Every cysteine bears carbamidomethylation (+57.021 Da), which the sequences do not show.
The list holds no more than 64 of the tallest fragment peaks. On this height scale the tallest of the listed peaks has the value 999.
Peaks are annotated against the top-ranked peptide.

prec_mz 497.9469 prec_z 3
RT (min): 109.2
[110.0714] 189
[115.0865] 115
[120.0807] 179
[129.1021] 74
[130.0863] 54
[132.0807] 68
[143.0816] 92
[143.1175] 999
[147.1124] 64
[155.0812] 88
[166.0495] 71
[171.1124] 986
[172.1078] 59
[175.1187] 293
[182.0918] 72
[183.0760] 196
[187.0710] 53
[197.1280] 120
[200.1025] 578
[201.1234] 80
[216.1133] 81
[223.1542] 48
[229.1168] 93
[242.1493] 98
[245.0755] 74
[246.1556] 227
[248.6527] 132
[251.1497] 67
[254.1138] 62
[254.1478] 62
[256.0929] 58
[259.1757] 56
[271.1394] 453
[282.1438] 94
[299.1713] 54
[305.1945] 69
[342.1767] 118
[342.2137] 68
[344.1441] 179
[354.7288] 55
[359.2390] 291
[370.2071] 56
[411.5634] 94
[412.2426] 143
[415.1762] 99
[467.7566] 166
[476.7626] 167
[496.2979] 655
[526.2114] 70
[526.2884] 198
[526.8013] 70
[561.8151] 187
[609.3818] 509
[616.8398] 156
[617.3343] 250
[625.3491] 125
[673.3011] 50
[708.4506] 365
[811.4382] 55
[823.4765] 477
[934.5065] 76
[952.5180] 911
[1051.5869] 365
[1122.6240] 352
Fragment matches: y1 +R (175.1187), y2 +A (246.1556), y3 +I (359.2390), y4 +H (496.2979), y4++ (248.6527), y5 +L (609.3818), y5++ (305.1945), y6 +V (708.4506), y6++ (354.7288), y7 +D (823.4765), y7++ (412.2426), y8 +E (952.5180), y8++ (476.7626), y9 +V (1051.5869), y10 +A (1122.6240), y10++ (561.8151), b2 +VA (171.1124), b3 +A (242.1493), b4 +Q (370.2071), y3-NH3 (342.2137), y8-H2O (934.5065), y8-H2O++ (467.7566), y11-H2O++ (616.8398), y11-NH3++ (617.3343), a2 (143.1175), int AA-CO (115.0865), int AA (143.0816), int AQ-CO (172.1078), int AQ (200.1025), int VE-CO (201.1234), int LH-CO (223.1542), int VE (229.1168), int ED (245.0755), int LH (251.1497), int AAQ (271.1394), int QAV (299.1713), int AAQA (342.1767), int VED (344.1441), imm H (110.0714)
Best hit: VAAQAVEDVLHIAR
Probability: 0.99
PTMs: none
Formula: C65H110N20O20
Matched intensity: 82%
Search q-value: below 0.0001
Source protein: NAD kinase 2, mitochondrial (Nadk2, Q8C5H8)
Location: 336-349
Measured neutral mass: 1490.819 Da

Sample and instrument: Species: Mus musculus. Recorded for this sample: genotype: wild type. Enzymatic digestion was performed using trypsin. Data were collected with HCD fragmentation on Q Exactive Plus.